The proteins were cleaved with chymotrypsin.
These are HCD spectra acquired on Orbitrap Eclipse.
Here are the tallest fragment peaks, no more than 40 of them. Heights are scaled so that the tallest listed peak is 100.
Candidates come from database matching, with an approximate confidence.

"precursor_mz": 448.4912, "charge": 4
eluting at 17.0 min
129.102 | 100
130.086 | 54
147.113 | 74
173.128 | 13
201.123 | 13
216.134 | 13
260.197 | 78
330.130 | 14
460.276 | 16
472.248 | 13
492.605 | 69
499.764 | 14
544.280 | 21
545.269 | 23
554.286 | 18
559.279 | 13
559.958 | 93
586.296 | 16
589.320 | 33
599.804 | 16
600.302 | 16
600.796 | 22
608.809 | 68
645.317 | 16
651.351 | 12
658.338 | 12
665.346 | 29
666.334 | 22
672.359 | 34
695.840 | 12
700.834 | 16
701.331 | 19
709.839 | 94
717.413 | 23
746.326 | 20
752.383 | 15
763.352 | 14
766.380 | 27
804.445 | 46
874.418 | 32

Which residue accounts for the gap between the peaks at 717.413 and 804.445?
The match is serine (S): gap 87.032, residue mass 87.032.

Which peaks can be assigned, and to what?
y1 +K	147.113
y2 +I	260.197
y4 +AE	460.276
y5 +E	589.320
y6 +K	717.413
y7 +S	804.445
y12+++	492.605
y14+++ +SD	559.958
b2 +IS	201.123
b11++	666.334
b13++ +AE	766.380
y1-H2O	129.102
y1-NH3	130.086
a2	173.128
int. KS	216.134
int. EAE	330.130
int. SDIR	472.248
int. RNC(cam)K	559.279

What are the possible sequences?
1) ISDIRNC(cam)KSKEAEIK - 0.99

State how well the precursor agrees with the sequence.
The m/z should be 448.4912 in theory, so the error is 0.0 ppm.

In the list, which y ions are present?
y1, y2, y4, y5, y6, y7, y12 and y14.